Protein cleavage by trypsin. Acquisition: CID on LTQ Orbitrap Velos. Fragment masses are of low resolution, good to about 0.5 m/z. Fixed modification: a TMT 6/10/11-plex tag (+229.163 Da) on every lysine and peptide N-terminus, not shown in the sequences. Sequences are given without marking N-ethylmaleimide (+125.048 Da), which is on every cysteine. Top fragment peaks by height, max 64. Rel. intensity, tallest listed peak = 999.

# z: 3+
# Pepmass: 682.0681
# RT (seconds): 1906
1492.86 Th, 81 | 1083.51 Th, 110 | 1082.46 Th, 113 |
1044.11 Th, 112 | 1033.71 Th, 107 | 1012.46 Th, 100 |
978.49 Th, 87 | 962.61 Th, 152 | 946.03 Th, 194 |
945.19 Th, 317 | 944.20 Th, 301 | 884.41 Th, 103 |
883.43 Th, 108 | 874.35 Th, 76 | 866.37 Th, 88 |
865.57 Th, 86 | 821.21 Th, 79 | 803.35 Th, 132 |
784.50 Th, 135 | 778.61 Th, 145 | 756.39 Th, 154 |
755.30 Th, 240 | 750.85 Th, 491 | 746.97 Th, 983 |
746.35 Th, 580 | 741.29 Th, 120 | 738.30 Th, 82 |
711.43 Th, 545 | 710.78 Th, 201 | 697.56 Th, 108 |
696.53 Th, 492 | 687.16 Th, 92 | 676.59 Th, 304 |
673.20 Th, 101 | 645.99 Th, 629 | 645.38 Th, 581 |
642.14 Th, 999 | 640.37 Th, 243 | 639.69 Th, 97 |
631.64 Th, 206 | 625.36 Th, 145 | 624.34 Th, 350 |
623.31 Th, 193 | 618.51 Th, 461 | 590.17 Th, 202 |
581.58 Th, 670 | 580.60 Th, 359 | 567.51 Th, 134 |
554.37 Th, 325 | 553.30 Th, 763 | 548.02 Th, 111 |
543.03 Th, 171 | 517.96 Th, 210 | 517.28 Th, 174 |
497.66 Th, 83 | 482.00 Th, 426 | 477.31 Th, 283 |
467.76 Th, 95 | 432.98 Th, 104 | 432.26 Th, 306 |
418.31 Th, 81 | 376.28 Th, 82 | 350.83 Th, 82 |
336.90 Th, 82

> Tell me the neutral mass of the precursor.
From (m/z − 1.00728) × 3 we get 2043.182 Da.

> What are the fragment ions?
y_5 at 553.30 | y_6 at 624.34 | y_7 at 755.30 | y_8 at 883.43 | y_10 at 1082.46 | y_12²⁺ at 673.20 | b_2²⁺ at 350.83 | b_3²⁺ at 432.26 | b_4 at 962.61 | b_4²⁺ at 482.00 | b_5 at 1033.71 | b_5²⁺ at 517.28 | b_6²⁺ at 581.58 | b_7²⁺ at 645.38 | b_8²⁺ at 710.78 | b_9²⁺ at 746.35 | y_8-NH3 at 866.37 | y_5+i at 554.37 | y_6+i at 625.36

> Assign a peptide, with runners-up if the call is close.
KLYVAQQMAPPSPR (secure)

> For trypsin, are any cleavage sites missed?
1 missed: after K1.

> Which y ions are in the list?
y5, y6, y7, y8, y10 and y12.

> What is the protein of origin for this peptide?
RNA-binding motif, single-stranded-interacting protein 2 (Rbms2, Q8VC70), residues 22 to 35.

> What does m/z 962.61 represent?
What appears at m/z 962.61 is b_4, namely the first 4 residues (KLYV), charge 1+.